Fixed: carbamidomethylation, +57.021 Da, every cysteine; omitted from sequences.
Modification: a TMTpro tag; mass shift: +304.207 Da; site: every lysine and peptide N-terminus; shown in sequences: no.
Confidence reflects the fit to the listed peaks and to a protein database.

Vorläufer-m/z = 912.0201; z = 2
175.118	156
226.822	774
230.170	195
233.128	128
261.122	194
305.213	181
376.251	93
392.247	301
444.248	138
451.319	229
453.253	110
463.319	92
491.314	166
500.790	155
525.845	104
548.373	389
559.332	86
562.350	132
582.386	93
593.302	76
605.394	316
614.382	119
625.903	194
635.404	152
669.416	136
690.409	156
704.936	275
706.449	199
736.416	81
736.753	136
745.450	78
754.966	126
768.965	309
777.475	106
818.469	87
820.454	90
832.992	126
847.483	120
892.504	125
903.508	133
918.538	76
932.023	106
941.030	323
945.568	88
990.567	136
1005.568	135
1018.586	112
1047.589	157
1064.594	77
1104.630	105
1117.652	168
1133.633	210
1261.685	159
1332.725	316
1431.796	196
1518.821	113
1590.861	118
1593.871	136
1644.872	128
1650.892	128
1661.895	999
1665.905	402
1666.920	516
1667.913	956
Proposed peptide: SVAQQSLVLFAAER
Probability: 0.99
Modifications: only the fixed ones; Precursor mass error: -0.9 ppm; Matched intensity: 22%; Neutral mass: 1822.026 Da; Termini: one end was not made by the enzyme; Order not shown by the fragments: F10-E13
Marked peaks:
175.118,y1
305.213,tag ion
392.247,b1
463.319,a2
491.314,b2
562.350,b3
593.302,y5
690.409,b4
818.469,b5
903.508,precursor-17^2
918.538,y8
1005.568,y9
1018.586,b7
1117.652,b8
1133.633,y10
1261.685,y11
1332.725,y12
1431.796,y13

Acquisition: Proteolysis: trypsin. The instrument in this experiment was Orbitrap Fusion Lumos.